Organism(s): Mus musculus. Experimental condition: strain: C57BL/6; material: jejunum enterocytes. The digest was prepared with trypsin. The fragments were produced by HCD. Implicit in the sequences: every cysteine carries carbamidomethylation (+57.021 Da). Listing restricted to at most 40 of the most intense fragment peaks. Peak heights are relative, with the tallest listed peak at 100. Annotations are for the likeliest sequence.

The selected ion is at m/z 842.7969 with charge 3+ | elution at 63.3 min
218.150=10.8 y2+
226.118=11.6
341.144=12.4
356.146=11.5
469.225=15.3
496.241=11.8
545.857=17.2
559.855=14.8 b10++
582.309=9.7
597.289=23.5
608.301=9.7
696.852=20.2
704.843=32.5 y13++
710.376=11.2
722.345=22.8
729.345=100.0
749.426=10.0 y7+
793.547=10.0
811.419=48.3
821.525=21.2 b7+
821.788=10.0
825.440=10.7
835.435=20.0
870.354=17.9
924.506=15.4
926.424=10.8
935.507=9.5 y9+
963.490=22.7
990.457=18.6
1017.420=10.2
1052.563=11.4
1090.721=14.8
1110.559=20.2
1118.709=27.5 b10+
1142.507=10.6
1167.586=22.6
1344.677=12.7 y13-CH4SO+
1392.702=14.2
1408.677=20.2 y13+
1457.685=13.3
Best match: RILNKPVPSLPNM(ox)DSVFAEAIAK (0.60)
Observed mass: 2525.369 Da
Likely co-fragmented peptide: LEHEVNIQFPDKDDGNQPQDQITITGYEK, 4+, precursor 843.66. Ions: 496.24 [y4+], 597.29 [y5+], 608.30 [b5+], 710.38 [y6+], 722.35 [b6+], 811.42 [y7+], 835.44 [b7+], 924.51 [y8+], 963.49 [b8+], 1052.56 [y9+], 1110.56 [b9+], 1167.59 [y10+], 1392.70 [y12+]